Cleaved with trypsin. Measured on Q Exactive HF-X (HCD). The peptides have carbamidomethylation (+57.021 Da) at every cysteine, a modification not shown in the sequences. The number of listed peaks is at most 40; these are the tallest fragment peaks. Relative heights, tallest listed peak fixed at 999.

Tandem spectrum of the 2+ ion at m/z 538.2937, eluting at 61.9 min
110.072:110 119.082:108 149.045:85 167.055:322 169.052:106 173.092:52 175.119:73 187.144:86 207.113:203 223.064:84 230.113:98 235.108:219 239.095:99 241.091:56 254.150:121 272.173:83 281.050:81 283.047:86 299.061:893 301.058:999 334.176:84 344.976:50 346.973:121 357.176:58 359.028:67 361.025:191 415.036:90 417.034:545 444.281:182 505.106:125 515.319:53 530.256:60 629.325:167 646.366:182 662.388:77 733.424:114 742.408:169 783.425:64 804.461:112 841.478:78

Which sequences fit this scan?
SFVIVEEPR, 0.99

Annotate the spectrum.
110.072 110 unassigned
119.082 108 unassigned
149.045 85 unassigned
167.055 322 unassigned
169.052 106 unassigned
173.092 52 unassigned
175.119 73 y1+
187.144 86 unassigned
207.113 203 a2+
223.064 84 unassigned
230.113 98 unassigned
235.108 219 b2+
239.095 99 unassigned
241.091 56 unassigned
254.150 121 unassigned
272.173 83 y2+
281.050 81 unassigned
283.047 86 unassigned
299.061 893 unassigned
301.058 999 unassigned
334.176 84 b3+
344.976 50 unassigned
346.973 121 unassigned
357.176 58 unassigned
359.028 67 unassigned
361.025 191 unassigned
415.036 90 unassigned
417.034 545 unassigned
444.281 182 unassigned
505.106 125 unassigned
515.319 53 unassigned
530.256 60 y4+
629.325 167 y5+
646.366 182 unassigned
662.388 77 unassigned
733.424 114 unassigned
742.408 169 y6+
783.425 64 unassigned
804.461 112 unassigned
841.478 78 y7+
Likely co-fragmented peptide: ATVAAFAPLSK, 2+, precursor 538.31. Ions: 173.092 -> b2+, 444.281 -> y4+, 515.319 -> y5+, 662.388 -> y6+, 733.424 -> y7+, 804.461 -> y8+